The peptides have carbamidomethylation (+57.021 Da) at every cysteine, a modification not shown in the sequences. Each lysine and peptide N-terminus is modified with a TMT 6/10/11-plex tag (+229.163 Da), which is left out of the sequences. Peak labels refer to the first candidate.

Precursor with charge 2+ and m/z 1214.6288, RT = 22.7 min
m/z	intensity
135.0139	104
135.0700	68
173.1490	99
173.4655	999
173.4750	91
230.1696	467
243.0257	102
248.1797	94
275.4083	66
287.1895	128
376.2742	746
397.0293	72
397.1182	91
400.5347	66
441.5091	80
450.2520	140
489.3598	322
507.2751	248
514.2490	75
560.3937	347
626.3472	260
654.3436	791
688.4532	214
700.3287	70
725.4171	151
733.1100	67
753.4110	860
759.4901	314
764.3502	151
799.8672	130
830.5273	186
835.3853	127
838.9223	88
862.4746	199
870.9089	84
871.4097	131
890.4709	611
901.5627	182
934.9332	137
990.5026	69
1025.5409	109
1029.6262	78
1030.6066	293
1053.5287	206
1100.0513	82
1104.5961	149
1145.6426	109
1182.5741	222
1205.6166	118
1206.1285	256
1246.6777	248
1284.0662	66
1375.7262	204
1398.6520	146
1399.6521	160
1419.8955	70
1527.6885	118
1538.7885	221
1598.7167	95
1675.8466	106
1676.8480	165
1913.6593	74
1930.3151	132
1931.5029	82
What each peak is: y1 +K (376.2742); y2 +I (489.3598); y3 +A (560.3937); y4 +Q (688.4532); y5 +A (759.4901); y6 +A (830.5273); y7 +A (901.5627); y8 +E (1030.6066); y9 +D (1145.6426); y10 +T (1246.6777); y11 +E (1375.7262); y12 +Y (1538.7885); y13 +H (1675.8466); b1 +G (287.1895); b2 +Y (450.2520); b3 +G (507.2751); b4 +F (654.3436); b5 +V (753.4110); b6 +H (890.4709); b7 +Y (1053.5287); b8 +E (1182.5741); b10 +TD (1398.6520); b11 +E (1527.6885); b11++ (764.3502); b12 +A (1598.7167); b12++ (799.8672); b13++ +A (835.3853); b14++ +A (870.9089); b15++ +Q (934.9332); a4 (626.3472); a5 (725.4171); a6 (862.4746); a7 (1025.5409); parent-H2O++ (1205.6166); intact tag (230.1696); b14++ iso1 (871.4097); parent-H2O++ iso1 (1206.1285); b10 iso1 (1399.6521); y13 iso1 (1676.8480)
Rank 1: GYGFVHYETDEAAAQAIK [0.99]
Modifications: only the fixed ones
Chemical formula: C105[13C]8H168N24[15N]2O33
Calculated mass: 2427.2476 Da
Mass error: -1.9 ppm
Intensity explained: 76%
Bonds covered: 17 of 17
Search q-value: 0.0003
Protein match: Polyadenylate-binding protein (CTHT_0042990, G0SAP2)
Protein's organism: Chaetomium thermophilum
Observed mass: 2427.243 Da

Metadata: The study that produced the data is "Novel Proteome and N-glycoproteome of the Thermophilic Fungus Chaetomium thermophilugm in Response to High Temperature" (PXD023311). The material is from Thermochaetoides thermophila. Sample conditions: strain: CGMCC 3.17990; material: mycelium; medium: CCM medium; time: 3 days growth; temperature: 30, 50 and 55 °C mixed in one TMT set; fraction: 13. Digested with trypsin. Peptides were fragmented with HCD and the spectra were recorded on Q Exactive Plus.